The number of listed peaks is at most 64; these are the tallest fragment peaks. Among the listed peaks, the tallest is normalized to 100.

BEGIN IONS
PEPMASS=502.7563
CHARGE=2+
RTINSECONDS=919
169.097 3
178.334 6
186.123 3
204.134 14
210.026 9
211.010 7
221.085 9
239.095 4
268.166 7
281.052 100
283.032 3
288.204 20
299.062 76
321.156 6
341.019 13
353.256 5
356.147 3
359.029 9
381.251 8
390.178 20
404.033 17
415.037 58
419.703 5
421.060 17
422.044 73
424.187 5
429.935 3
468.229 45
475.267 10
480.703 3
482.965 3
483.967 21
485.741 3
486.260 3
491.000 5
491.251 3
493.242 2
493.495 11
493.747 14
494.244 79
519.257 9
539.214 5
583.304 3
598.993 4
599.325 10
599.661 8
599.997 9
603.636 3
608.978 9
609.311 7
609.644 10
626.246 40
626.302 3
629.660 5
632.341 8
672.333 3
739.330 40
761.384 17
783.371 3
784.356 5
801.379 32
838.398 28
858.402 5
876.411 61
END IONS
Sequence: KDEIWEGK, 0.99
Modifications: none
Error: +0.6 ppm
Matched intensity: 25%
Bonds covered: 7 of 7
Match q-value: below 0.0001
Neutral mass: 1003.498 Da
Matched peaks:
186.123,y2-H2O
204.134,y2
356.147,b3-NH3
486.260,b4
493.747,parent-H2O++
494.244,parent-NH3++
519.257,y4
632.341,y5
672.333,b5
761.384,y6
783.371,b6-H2O
784.356,b6-NH3
801.379,b6
858.402,b7
876.411,y7

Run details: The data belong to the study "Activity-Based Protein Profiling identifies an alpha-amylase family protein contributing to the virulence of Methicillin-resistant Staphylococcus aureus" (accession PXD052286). Taxon: Staphylococcus aureus. Live cells labelled with biotinylated probes (2 µM) or DMSO, lysed in RIPA, streptavidin enrichment, on-bead trypsin digestion, C18 cleanup; nanoLC C18 60 min gradient, Orbitrap Exploris 480 DDA Top20; Proteome Discoverer 2.5. The sample: strain: USA300 JE2; material: cells; medium: tryptic soy agar with 100 mM MgCl2; time: 24 h growth; extract: streptavidin enrichment of probe-labelled proteins. Digestion was done with trypsin. Note that fragmentation was by CID.